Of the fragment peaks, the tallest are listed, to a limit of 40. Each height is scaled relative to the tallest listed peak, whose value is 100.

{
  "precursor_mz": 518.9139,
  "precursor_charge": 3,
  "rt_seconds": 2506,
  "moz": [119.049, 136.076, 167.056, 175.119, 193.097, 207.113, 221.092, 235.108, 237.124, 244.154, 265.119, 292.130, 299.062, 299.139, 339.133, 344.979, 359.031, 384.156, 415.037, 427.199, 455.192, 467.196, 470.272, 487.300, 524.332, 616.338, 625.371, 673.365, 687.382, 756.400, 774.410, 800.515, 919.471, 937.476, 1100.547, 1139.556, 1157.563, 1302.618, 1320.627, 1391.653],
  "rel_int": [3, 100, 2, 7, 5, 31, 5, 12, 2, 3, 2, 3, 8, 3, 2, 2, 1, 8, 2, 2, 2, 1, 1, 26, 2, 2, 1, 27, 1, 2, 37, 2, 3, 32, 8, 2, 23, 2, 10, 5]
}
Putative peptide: YAYGYYTGEPSKR, 99%
Modifications: none; Calculated monoisotopic mass: 1553.7151 Da; Precursor mass error: +3.1 ppm; Explained intensity: 92%; Backbone bonds with an ion: 10 of 12; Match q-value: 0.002; Precursor neutral mass: 1553.720 Da; Stretches of unproven order: P10-K12
Assigned peaks: 136.076 is imm. Y, 175.119 is y1, 193.097 is internal-YG-CO, 207.113 is a2, 221.092 is internal-YG, 235.108 is b2, 237.124 is internal-YT-CO, 244.154 is y4(2+), 265.119 is internal-YT, 292.130 is internal-AYG, 384.156 is internal-YGY, 427.199 is a4, 455.192 is b4, 470.272 is y4-NH3, 487.300 is y4, 616.338 is y5, 673.365 is y6, 756.400 is y7-H2O, 774.410 is y7, 919.471 is y8-H2O, 937.476 is y8, 1100.547 is y9, 1139.556 is y10-H2O, 1157.563 is y10, 1302.618 is y11-H2O, 1320.627 is y11, 1391.653 is y12

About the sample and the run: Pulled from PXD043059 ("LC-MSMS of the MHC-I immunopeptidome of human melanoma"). Organism(s): Homo sapiens. Experimental condition: extract: MHC class I immunoprecipitated peptides. The peptides under study were measured in the absence of a protease digestion step. The data come from orbitrap.